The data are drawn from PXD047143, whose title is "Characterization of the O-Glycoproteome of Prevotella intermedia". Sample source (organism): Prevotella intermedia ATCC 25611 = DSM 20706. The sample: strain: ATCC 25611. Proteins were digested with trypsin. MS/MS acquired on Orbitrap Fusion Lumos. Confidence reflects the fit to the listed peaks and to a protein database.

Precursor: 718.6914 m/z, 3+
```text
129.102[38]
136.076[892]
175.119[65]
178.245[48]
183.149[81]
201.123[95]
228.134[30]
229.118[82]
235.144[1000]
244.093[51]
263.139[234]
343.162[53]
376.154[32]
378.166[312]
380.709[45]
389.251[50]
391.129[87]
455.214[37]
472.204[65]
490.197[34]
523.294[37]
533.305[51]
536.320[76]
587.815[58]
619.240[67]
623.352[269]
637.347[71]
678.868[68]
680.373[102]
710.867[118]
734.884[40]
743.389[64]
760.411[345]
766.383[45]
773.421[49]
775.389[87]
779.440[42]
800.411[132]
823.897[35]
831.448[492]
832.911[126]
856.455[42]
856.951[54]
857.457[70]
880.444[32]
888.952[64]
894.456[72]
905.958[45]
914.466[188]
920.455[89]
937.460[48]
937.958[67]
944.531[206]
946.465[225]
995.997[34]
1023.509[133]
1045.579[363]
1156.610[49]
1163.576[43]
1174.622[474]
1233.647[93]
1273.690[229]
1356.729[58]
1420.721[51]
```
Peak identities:
235.14,a2
136.08,imm. Y
831.45,y7
1174.62,y10
1045.58,y9
760.41,y6
378.17,b3
623.35,y5
263.14,b2
1273.69,y11
946.47,y16++
944.53,y8
914.47,y16-CH4SO++
710.87,y12++
201.12,internal DL-CO
391.13,internal NEM[Oxidation]
775.39,y13++
229.12,internal DL
536.32,y4
637.35,y11++
857.46,y15-CH4SO++ isotope
678.87,y12-CH4SO++
937.96,y16-NH3++
472.20,internal DLNE
175.12,y1
888.95,y15++
743.39,y6-NH3
1356.73,y12-CH4SO
587.82,y10++
856.95,y15-CH4SO++
343.16,internal DLN
1420.72,y12
244.09,internal NE
389.25,y3
1156.61,y10-H2O
937.46,y16-H2O++
380.71,y6++
766.38,y13-H2O++
523.29,y9++
823.90,y14-NH3++
996.00,y17++
490.20,internal NEM[Oxidation]V
880.44,y15-NH3++
376.15,internal EM[Oxidation]V
228.13,internal LN
Hits:
#1 YVDLNEM[Oxidation]VETIAHSFTLR [0.99]
Monoisotopic mass: 2153.0463 Da | Share of listed intensity explained: 84% | Bonds covered: 15 of 17 | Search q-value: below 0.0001
Probable second peptide in the scan: ATDKPFLM[Oxidation]PIEDVFSITGR (3+), giving y5 533.31, y6 680.37, b7 773.42, y7 779.44, b8 920.46, y9 1023.51, y11 1233.65